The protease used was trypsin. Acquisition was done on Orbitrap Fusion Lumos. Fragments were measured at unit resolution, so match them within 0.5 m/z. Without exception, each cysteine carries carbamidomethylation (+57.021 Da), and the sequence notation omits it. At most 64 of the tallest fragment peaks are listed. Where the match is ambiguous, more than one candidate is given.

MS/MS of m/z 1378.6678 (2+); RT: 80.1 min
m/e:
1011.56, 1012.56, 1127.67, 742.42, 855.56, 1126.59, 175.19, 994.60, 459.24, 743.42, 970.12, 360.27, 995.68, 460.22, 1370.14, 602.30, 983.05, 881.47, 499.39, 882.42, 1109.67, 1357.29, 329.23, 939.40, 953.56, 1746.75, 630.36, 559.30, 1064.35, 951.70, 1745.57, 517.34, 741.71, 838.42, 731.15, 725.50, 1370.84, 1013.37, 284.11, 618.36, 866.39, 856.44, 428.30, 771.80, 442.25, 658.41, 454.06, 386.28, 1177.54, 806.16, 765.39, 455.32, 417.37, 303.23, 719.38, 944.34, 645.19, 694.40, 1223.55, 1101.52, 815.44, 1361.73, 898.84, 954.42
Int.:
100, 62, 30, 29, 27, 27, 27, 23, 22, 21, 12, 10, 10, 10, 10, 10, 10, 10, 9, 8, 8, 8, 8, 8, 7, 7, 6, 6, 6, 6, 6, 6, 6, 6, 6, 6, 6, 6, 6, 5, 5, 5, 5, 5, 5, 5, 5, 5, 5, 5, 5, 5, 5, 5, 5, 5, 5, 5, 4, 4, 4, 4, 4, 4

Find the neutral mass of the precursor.
2755.321 Da, where the mass equals 2 times (m/z − 1.00728).

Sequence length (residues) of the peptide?
Its length is 25 residues.

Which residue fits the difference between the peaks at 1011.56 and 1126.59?
Observed difference: 115.03. Matching residue: aspartate (D). Residue mass: 115.03.

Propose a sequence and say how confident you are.
TSGTGLLYSTFSHYDDIRPGEVGQR - 0.99

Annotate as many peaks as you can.
y1 175.19
y2 303.23
b4-H2O 329.23
y3 360.27
b5-H2O 386.28
y4-NH3 442.25
y4 459.24
b6-H2O 499.39
b6 517.34
a7 602.30
b7 630.36
y6 645.19
y7-NH3 725.50
y7 742.42
a8 765.39
y8-NH3 881.47
a10 953.56
y9-NH3 994.60
y9-NH3 iso1 995.68
y9 1011.56
y9 iso1 1012.56
y10-NH3 1109.67
y10 1126.59
y11-H2O 1223.55

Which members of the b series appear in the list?
b6 and b7.

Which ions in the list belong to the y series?
y1, y2, y3, y4, y6, y7, y9 and y10.

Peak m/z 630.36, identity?
The signal at m/z 630.36 corresponds to b7, namely the first 7 residues (TSGTGLL), charge 1+.

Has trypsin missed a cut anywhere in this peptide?
No.